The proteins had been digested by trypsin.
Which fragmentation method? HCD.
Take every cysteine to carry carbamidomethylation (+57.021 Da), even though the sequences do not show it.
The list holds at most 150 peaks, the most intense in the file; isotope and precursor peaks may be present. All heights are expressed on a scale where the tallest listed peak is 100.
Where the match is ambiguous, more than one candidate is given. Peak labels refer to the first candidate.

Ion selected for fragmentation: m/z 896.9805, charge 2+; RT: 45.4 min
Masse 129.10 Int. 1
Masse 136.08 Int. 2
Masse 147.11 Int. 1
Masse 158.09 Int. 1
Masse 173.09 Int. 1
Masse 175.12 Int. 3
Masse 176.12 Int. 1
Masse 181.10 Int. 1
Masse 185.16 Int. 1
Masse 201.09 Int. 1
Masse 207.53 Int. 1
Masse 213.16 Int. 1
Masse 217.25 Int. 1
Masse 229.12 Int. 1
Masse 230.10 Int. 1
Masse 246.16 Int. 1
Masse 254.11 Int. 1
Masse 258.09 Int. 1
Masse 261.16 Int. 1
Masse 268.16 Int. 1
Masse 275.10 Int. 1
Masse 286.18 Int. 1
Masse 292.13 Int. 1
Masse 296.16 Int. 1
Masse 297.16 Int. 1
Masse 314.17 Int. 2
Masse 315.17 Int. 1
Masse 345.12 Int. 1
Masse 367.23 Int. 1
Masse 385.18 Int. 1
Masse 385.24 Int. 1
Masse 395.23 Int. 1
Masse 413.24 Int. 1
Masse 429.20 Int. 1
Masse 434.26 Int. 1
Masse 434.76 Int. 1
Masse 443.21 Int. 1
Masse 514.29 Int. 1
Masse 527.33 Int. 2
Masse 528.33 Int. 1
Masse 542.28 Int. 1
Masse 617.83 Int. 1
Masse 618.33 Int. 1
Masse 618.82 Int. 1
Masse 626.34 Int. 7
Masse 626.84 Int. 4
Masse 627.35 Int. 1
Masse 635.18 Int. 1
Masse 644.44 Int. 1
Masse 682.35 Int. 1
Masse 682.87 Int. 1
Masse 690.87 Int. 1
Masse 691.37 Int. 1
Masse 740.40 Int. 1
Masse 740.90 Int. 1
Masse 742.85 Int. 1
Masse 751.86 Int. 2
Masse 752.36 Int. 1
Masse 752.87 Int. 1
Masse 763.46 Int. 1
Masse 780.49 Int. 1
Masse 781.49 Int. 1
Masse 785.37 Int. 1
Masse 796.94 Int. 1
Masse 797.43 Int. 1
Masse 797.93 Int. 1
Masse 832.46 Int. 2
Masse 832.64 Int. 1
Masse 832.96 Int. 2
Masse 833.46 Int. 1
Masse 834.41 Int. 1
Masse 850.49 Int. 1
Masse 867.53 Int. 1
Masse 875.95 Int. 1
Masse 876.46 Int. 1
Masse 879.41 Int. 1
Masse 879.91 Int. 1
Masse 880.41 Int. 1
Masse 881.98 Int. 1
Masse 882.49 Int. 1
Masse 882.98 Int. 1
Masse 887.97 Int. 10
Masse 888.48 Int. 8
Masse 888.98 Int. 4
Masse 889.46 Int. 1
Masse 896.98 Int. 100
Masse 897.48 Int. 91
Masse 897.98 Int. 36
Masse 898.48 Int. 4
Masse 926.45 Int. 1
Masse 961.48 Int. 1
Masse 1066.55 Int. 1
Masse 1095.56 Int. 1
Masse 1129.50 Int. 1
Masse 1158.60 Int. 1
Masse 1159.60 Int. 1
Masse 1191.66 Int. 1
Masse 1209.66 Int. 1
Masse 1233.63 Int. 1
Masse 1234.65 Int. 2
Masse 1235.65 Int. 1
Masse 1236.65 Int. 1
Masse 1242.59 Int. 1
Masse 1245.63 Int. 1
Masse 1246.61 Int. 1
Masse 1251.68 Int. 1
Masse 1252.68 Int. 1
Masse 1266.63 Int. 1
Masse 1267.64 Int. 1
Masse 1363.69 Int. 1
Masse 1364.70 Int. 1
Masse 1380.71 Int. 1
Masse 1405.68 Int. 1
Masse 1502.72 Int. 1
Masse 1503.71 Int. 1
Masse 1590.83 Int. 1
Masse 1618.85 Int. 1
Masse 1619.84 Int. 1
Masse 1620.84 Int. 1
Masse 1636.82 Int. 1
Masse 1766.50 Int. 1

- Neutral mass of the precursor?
  1791.946 Da, from (m/z − 1.00728) × 2.

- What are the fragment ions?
  896.98 is parent^2, 897.48 is parent^2 13C, 897.98 is parent^2 13C2, 887.97 is parent-H2O^2, 888.48 is parent-H2O^2 13C, 626.34 is y12^2, 626.84 is y12^2 13C, 898.48 is parent^2 13C3, 888.98 is parent-H2O^2 13C2, 175.12 is y1, 1234.65 is y12-NH3, 314.17 is b3, 832.46 is y16^2, 832.96 is y16^2 13C, 527.33 is y5, 1235.65 is y12-NH3 13C, 1251.68 is y12, 201.09 is b2, 1618.85 is b16, 1252.68 is y12 13C, 867.53 is y8, 434.26 is y8^2, 542.28 is b5, 413.24 is b4, 627.35 is y12^2 13C2, 690.87 is y13^2, 1266.63 is b12, 617.83 is y12-NH3^2, 1363.69 is b13, 740.40 is y14^2, 796.94 is y15^2, 296.16 is b3-H2O, 1380.71 is y13, 385.24 is a4, 618.33 is y12-NH3^2 13C, 691.37 is y13^2 13C, 1267.64 is b12 13C, 850.49 is y8-NH3, 514.29 is a5, 395.23 is b4-H2O, 528.33 is y5 13C, 926.45 is b9, 229.12 is internal-VE, 1364.70 is b13 13C, 1236.65 is y12-NH3 13C2, 1066.55 is y10-NH3, 780.49 is y7, 246.16 is y2, 740.90 is y14^2 13C, 763.46 is y7-NH3, 682.35 is b13^2, 434.76 is y8^2 13C, 781.49 is y7 13C, 185.16 is internal-LV-CO, 213.16 is internal-LV, 176.12 is y1 13C, 158.09 is y1-NH3, 315.17 is b3 13C, 286.18 is a3, 173.09 is a2

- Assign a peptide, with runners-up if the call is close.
  EALVEPASESPRPALAR
Posterior probability: 0.99

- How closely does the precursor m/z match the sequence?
  Using the theoretical m/z of 896.9812, one obtains an error of -0.8 ppm.

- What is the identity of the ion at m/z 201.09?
  The peak at m/z 201.09 comes from b2, that is, the first 2 residues (EA), charge 1+.

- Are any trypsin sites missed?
  None present.

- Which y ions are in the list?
  y1, y2, y5, y7, y8, y12, y13, y14, y15 and y16.